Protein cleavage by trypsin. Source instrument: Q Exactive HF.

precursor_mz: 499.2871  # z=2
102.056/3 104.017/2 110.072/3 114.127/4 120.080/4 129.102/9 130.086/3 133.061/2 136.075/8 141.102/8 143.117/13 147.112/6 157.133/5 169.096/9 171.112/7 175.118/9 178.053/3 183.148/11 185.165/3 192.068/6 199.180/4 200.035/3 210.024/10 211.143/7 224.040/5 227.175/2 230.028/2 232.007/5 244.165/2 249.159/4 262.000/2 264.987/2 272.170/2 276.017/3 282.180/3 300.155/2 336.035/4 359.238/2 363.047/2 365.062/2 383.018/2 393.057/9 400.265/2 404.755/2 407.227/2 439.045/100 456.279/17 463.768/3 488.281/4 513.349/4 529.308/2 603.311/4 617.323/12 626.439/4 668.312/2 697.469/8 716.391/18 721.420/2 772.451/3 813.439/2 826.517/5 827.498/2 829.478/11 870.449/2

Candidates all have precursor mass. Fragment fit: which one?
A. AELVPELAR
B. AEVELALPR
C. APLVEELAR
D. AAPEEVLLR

C.

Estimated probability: 0.99
Peak annotations: y6 (716.391) | y5 (617.323) | y7 (829.478) | y1 (175.118) | b2 (169.096) | a2 (141.102) | y4 (488.281) | b3 (282.180) | y8^2 (463.768) | imm(E) (102.056) | y3 (359.238)